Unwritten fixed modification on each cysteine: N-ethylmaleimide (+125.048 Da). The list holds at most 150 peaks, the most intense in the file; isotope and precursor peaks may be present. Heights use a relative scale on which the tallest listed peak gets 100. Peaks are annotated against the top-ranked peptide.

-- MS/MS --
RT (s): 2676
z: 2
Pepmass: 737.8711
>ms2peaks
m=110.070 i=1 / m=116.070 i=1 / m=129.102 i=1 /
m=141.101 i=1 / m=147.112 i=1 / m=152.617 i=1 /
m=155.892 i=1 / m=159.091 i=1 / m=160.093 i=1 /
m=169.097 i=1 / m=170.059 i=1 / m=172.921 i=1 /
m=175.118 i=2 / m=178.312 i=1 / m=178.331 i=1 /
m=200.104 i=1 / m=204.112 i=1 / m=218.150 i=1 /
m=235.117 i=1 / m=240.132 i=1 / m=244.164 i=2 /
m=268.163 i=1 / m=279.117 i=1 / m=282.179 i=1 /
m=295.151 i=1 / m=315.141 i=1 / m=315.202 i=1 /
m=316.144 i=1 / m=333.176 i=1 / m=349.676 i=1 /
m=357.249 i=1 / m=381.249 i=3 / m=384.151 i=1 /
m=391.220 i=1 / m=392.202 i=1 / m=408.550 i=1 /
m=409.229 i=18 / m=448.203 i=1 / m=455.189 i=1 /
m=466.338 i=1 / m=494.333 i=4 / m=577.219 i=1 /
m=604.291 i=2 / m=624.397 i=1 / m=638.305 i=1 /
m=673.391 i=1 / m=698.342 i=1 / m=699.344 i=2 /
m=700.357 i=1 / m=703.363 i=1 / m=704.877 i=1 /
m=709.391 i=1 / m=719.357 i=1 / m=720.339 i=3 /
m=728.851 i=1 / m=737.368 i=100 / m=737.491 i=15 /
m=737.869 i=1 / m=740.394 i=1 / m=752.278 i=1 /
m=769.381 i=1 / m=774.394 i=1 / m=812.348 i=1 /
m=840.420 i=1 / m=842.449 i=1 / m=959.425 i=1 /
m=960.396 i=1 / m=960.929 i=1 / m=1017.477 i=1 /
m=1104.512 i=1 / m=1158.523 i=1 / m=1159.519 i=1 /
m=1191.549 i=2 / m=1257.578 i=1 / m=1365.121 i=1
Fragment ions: y1+ = 147.112, y3+ = 333.176, y4+ = 448.203, y6+ = 604.291, y7+ = 703.363, y8+ = 774.394, y10+ = 1017.477, y11+ = 1104.512, y12+ = 1191.549, y1-H2O+ = 129.102, parent++ = 737.869
Potential peptides:
1. LGLSSDQAVGVDGEK 90%
Modifications: none; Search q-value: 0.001; From protein: RHTO0S03e10858g1_1 (RHTO0S_03e10858g, A0A061ALV7); Protein's organism: Rhodotorula toruloides; Residues whose order the peaks leave open: L1-L3, D6-Q7, G10-V11, G13-E14

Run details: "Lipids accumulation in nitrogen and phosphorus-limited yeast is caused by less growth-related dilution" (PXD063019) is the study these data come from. Species listed for the study: Yarrowia lipolytica and Rhodotorula toruloides. The sample: strain: IFO0880; material: cells; method: label-free data-dependent acquisition, Orbitrap Fusion Lumos. Digestion of the proteins employed trypsin. The peptide ions were fragmented by HCD.